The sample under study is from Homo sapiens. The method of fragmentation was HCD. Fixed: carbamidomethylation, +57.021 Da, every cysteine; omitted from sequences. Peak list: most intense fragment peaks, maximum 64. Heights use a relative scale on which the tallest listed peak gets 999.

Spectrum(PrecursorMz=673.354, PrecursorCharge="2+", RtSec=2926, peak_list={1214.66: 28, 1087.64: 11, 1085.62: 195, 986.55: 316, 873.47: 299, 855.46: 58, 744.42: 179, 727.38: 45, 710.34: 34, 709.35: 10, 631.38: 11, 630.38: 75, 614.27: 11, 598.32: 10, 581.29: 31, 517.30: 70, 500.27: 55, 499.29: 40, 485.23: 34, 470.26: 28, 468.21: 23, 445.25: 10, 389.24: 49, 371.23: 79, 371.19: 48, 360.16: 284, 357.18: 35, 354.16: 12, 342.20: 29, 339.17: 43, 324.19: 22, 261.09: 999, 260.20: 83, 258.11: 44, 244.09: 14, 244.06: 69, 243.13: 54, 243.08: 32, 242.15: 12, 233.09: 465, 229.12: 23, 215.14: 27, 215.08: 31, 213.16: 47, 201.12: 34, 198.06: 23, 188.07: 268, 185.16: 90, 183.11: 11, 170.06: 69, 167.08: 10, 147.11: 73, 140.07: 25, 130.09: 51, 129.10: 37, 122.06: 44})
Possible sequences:
1) MEVLENLQELK (prob. 99%)
PTMs: none | Formula: C58H100N14O20S | Share of listed intensity explained: 84% | Backbone bonds with an ion: 10 of 10 | Observed mass: 1344.693 Da
Fragment annotation:
129.10,y1-H2O
130.09,y1-NH3
147.11,y1
185.16,internal VL-CO
201.12,internal EV-CO
213.16,internal VL
215.14,internal LE-CO
229.12,internal EV
233.09,a2
242.15,internal LQ
243.08,b2-H2O
243.13,internal LE
258.11,internal QE
260.20,y2
261.09,b2
324.19,internal EVL-H2O
339.17,internal LEN-H2O
342.20,internal EVL
357.18,internal LEN
360.16,b3
371.19,internal LQE
371.23,y3-H2O
389.24,y3
470.26,internal LENL
485.23,internal ENLQ
499.29,y4-H2O
500.27,y4-NH3
517.30,y4
630.38,y5
744.42,y6
855.46,y7-H2O
873.47,y7
986.55,y8
1085.62,y9
1214.66,y10